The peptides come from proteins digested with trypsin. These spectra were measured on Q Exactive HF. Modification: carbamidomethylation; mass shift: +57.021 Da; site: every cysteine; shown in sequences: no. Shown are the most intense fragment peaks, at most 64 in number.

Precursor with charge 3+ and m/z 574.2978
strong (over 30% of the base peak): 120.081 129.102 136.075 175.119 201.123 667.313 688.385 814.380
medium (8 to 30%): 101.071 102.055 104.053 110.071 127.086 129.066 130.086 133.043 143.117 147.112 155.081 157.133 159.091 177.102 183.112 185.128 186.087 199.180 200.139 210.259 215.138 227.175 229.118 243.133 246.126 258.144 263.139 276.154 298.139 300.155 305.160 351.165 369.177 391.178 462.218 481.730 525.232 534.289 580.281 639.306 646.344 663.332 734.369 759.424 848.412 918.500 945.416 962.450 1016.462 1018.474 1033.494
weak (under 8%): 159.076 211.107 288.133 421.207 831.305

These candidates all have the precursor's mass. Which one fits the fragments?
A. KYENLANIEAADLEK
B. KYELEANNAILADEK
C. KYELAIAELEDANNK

B - KYELEANNAILADEK. The matched b and y ions number 5 for A, 15 for B and 5 for C.

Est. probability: 0.99
Interpreted peaks:
  102.055 imm(E)
  129.102 y1-H2O
  130.086 y1-NH3
  136.075 imm(Y)
  147.112 y1
  211.107 b3++
  258.144 y2-H2O
  276.154 y2
  300.155 int. LAD
  391.178 y3
  421.207 b3
  462.218 y4
  481.730 b8++
  534.289 b4
  663.332 b5
  688.385 y6
  734.369 b6
  759.424 y7
  848.412 b7
  962.450 b8
  1016.462 b9-NH3
  1033.494 b9